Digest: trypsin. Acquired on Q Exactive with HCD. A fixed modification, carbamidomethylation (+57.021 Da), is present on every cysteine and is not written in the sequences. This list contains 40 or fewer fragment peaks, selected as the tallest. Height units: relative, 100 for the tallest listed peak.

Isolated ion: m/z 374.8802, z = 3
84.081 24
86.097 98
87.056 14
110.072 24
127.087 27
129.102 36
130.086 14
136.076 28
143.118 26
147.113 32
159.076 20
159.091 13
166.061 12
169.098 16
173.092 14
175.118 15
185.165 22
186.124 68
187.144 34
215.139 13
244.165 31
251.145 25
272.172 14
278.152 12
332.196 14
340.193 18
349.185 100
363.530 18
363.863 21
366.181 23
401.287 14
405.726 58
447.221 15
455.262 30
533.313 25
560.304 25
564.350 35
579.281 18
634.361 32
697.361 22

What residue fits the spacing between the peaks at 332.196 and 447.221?
Subtraction gives 115.025, which matches the residue mass of aspartate (D) (115.027).

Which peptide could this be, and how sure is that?
NVVIHLDANK
Probability: 99%

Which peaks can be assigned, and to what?
y1 (147.113), y3 (332.196), y4 (447.221), y5 (560.304), y6 (697.361), y6++ (349.185), y7++ (405.726), y8++ (455.262), y1-H2O (129.102), y1-NH3 (130.086), a1 (87.056), a2 (186.124), imm. K-NH3 (84.081), imm. L/I (86.097), imm. H (110.072)

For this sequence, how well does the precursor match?
The calculated m/z equals 374.8804; accordingly, the error equals -0.5 ppm.